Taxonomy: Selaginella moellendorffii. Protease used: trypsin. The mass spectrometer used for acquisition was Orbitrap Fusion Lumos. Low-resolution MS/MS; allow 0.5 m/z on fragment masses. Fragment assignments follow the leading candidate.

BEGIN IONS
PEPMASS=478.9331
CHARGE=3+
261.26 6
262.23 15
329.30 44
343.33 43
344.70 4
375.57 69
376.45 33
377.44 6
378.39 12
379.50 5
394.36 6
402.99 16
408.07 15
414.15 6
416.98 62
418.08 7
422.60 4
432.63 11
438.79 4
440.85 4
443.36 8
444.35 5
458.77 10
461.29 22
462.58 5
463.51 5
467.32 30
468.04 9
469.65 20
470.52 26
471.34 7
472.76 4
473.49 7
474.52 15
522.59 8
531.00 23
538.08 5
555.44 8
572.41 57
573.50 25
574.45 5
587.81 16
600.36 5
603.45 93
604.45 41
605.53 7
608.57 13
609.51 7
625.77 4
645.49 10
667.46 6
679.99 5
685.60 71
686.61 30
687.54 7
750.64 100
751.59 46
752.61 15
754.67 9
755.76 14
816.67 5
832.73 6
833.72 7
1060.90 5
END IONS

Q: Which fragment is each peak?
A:
262.23: y2
375.57: y3
474.52: y4
603.45: y5
750.64: y6
432.63: y7^2+
572.41: b5
685.60: b6
832.73: b7
416.98: b7^2+
1060.90: b9
531.00: b9^2+
587.81: b10^2+
555.44: b5-NH3
408.07: b7-H2O^2+
343.33: b3 or b6^2+
573.50: b5 iso1
604.45: y5 iso1
686.61: b6 iso1
751.59: y6 iso1

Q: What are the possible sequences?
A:
  KLTDNLFEVIDK [0.99]

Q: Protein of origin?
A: Oxygen-evolving enhancer protein 3 (SELMODRAFT_106248, D8S1M9), residues 123 to 134.

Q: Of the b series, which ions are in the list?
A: b5, b6, b7, b9 and b10.

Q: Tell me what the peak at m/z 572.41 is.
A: You are looking at b5 at m/z 572.41, which corresponds to the first 5 residues (KLTDN), charge 1+.

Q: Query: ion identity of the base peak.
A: At m/z 750.64 the ion is y6, which denotes the last 6 residues (FEVIDK), charge 1+.